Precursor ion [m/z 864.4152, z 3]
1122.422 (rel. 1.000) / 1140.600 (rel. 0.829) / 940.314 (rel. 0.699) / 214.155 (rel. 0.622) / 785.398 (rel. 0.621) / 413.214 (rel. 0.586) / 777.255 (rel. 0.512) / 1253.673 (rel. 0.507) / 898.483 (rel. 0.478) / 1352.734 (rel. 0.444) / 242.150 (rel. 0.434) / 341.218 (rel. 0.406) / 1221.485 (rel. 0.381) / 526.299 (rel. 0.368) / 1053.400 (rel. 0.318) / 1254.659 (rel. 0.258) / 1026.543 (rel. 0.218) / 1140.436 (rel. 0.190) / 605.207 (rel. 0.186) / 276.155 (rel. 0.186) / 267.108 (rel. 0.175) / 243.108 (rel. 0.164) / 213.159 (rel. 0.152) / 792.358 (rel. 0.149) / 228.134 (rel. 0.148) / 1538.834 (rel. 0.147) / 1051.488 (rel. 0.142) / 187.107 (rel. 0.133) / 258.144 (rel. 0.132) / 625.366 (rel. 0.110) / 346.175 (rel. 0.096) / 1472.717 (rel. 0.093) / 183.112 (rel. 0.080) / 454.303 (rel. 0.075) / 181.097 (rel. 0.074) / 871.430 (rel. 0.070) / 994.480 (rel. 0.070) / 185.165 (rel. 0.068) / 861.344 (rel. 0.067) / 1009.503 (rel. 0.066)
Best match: M[Oxidation]PC[Carbamidomethyl]AED[Carbamidomethyl]YLSVVLNQLC[Carbamidomethyl]VLHEK
Certainty: 55%
Other contenders: M[Oxidation]PC[Carbamidomethyl]AE[Carbamidomethyl]DYLSVVLNQLC[Carbamidomethyl]VLHEK - 10%; [Carbamidomethyl]-M[Oxidation]PC[Carbamidomethyl]AEDYLSVVLNQLC[Carbamidomethyl]VLHEK - 5%
The site of the modification is ambiguous.
Fragment ions, taking the likeliest candidate: 181.097 b2-64 | 185.165 int(VL-28) | 187.107 int(SV) | 213.159 int(VL) | 214.155 int(QL-28) | 228.134 int(LN) | 242.150 int(QL) | 243.108 int(NQ) | 258.144 y2-18 | 267.108 int(HE) | 276.155 y2 | 413.214 y3 | 526.299 y4 | 605.207 b5 | 625.366 y5 | 777.255 b6 | 785.398 y6 | 898.483 y7 | 940.314 b7 | 1009.503 y8-17 | 1026.543 y8 | 1053.400 b8 | 1122.422 b9-18 | 1140.436 b9 | 1140.600 y9 | 1221.485 b10-18 | 1253.673 y10 | 1352.734 y11 | 1538.834 y13

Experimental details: Taxonomy: Homo sapiens. Conditions of this sample: material: cerebrospinal fluid. Enzyme: trypsin. Instrument | Q Exactive. These are deconvoluted peaks, so an ion of higher charge, the precursor included, can appear at its 1+ m/z.